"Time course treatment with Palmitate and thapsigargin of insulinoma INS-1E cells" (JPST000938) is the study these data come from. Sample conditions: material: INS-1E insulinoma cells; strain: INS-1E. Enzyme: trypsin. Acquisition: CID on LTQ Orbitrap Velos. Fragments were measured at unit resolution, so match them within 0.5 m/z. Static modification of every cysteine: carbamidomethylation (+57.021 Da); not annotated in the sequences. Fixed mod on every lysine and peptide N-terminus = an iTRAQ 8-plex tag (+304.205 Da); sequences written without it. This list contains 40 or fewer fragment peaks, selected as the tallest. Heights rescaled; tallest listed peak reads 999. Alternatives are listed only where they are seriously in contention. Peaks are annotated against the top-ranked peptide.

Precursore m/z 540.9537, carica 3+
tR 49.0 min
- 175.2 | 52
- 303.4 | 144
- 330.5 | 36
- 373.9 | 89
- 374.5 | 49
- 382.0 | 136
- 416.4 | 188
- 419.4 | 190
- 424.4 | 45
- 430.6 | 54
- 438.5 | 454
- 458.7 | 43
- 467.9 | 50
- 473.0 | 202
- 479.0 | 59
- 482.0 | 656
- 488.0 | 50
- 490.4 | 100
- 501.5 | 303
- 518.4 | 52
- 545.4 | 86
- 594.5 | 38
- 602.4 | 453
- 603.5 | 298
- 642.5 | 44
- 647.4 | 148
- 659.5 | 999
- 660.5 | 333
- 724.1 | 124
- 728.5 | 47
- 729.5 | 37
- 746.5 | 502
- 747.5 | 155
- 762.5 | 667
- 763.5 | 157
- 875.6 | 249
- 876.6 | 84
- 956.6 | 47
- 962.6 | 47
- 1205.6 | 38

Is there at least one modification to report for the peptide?
No modifications to list.

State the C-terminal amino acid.
Arginine, written R.

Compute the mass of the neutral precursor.
Mass (neutral) 1619.839 Da, computed as (m/z − 1.00728) × 3.

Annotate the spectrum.
y1	175.2
y2	303.4
y3	416.4
y4	545.4
y5	602.4
y6	659.5
y6(2+)	330.5
y7	746.5
y7(2+)	373.9
y8(2+)	430.6
y9(2+)	488.0
b1	419.4
b2	518.4
b3	647.4
b4	762.5
b4(2+)	382.0
b5	875.6
b5(2+)	438.5
b6	962.6
b6(2+)	482.0
b9	1205.6
b11(2+)	724.1
y6-17	642.5
y7-18	728.5
y9-18	956.6
y9-18(2+)	479.0
b6-18(2+)	473.0
b9-18(2+)	594.5
a2	490.4
b7-18(2+) or b2-17	501.5
y6 isotope	660.5
y7 isotope	747.5
b4 isotope	763.5
b5 isotope	876.6

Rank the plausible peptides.
NVEDLSGGELQR (99%)

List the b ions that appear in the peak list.
b1, b2, b3, b4, b5, b6, b9 and b11.

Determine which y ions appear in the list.
y1, y2, y3, y4, y5, y6, y7, y8 and y9.